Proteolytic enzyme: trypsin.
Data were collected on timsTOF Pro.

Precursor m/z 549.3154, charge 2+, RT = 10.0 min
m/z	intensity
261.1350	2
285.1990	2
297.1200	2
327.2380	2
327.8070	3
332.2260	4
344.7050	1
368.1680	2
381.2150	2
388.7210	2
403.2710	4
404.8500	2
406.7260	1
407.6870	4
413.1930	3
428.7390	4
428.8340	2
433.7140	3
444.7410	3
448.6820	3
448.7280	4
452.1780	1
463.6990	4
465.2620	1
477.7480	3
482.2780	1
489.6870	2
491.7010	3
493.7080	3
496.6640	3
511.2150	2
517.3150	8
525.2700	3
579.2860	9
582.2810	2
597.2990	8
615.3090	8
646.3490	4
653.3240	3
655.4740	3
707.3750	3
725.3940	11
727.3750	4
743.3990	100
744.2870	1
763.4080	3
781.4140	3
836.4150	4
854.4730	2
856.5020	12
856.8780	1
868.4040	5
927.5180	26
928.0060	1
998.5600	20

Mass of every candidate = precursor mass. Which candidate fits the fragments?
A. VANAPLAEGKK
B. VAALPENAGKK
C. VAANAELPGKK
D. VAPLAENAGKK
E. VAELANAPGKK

Answer: B

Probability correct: 99%
Peaks accounted for:
* 743.3990 = y7
* 927.5180 = y9
* 998.5600 = y10
* 856.5020 = y8
* 725.3940 = y7-H2O
* 517.3150 = y5
* 597.2990 = PENAGK internal
* 646.3490 = y6
* 403.2710 = y4
* 332.2260 = y3